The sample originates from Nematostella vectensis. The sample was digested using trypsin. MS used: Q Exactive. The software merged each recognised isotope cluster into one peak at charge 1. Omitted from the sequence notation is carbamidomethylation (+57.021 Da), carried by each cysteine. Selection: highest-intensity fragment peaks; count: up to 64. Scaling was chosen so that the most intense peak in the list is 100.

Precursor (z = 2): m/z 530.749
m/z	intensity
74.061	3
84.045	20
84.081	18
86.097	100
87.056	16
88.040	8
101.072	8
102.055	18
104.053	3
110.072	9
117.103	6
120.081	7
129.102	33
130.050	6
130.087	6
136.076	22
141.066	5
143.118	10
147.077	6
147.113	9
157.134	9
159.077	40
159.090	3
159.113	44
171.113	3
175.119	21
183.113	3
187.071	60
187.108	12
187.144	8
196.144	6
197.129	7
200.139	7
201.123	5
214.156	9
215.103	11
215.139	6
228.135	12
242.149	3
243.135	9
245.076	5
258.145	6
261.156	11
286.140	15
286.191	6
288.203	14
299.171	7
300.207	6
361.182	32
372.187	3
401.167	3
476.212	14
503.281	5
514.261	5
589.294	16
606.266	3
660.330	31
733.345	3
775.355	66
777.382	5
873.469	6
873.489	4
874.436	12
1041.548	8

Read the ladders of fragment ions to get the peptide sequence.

In neutral form, the 2+ precursor at m/z 530.749 has a mass of 1059.483 Da.

Beginning at water plus a proton (19.018), read the y ions from the C-terminus:
y1 175.119: +156.101 = R
y 361.182: +186.063 = a mass that would fit W, or A + D, or E + G
y 476.212: +115.030 = D
y 589.294: +113.082 = L/I
y 660.330: +71.036 = A
y 775.355: +115.025 = D
y 874.436: +99.081 = V
Remainder from the last y ion to MH+: 186.05 = a mass that would fit A + D, or E + G

b series, read from the N-terminus, starting from a proton (1.007):
b 187.071: +186.064 = a mass that would fit W, or A + D, or E + G
b 286.140: +99.069 = V
b 401.167: +115.027 = D

These steps get as far as (186.064 Da)VDALD(186.063 Da)R, leaving the gaps open. Mass does not tell L from I, so L stands for either.

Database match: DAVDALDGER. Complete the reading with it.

186.064 = DA (calculated 186.064)
186.063 = GE (calculated 186.064)
Its calculated mass is 1059.483 Da, and the precursor gives 1059.483.

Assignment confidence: 99%
Fragment assignments:
175.119,y1 +R
361.182,y3 +GE
476.212,y4 +D
589.294,y5 +L
660.330,y6 +A
775.355,y7 +D
874.436,y8 +V
187.071,b2 +DA
286.140,b3 +V
401.167,b4 +D
88.040,a1
159.077,a2
258.145,a3
143.118,int(AV-28)
171.113,int(AV)
187.108,int(VD-28)
215.103,int(VD)
84.045,immonium E-18
86.097,immonium L/I
102.055,immonium E